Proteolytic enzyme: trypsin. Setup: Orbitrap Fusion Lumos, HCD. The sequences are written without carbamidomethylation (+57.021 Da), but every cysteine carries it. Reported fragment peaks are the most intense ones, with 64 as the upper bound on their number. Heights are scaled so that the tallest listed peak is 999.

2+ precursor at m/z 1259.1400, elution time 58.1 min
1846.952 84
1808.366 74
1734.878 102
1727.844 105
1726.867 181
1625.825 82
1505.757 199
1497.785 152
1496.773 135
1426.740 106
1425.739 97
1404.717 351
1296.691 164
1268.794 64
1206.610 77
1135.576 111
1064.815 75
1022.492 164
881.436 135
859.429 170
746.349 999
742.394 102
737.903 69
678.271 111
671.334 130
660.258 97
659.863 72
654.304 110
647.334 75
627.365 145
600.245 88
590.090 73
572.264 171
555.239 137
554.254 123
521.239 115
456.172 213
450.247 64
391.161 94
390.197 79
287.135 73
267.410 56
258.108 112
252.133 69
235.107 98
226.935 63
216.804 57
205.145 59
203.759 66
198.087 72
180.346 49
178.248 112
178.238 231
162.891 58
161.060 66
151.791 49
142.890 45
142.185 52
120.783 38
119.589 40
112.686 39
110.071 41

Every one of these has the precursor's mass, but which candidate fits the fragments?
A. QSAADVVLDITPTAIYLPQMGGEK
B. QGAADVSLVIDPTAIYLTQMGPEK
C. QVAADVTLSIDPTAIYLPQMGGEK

The answer is QSAADVVLDITPTAIYLPQMGGEK, option A. Series b and y, matched ions: 13 for A, 0 for B and 8 for C.

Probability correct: 90%
Marked peaks: 198.087 = b2-H2O, 258.108 = internal AAD, 287.135 = b3, 390.197 = y4, 456.172 = b5-NH3, 521.239 = y5, 554.254 = b6-H2O, 555.239 = b6-NH3, 572.264 = b6, 600.245 = internal PQMGGE, 654.304 = b7-NH3, 671.334 = b7, 746.349 = y7, 859.429 = y8, 881.436 = b9-H2O, 1022.492 = y9, 1135.576 = y10, 1206.610 = y11, 1404.717 = y13, 1505.757 = y14, 1846.952 = y17
Another precursor seems to contribute: DFQEGTLTEAEAQELIDHIVMK/2 at m/z 1259.11, with 391.161 = b3, 627.365 = y5, 678.271 = b6, 1296.691 = y11, 1425.739 = y12, 1496.773 = y13, 1726.867 = y15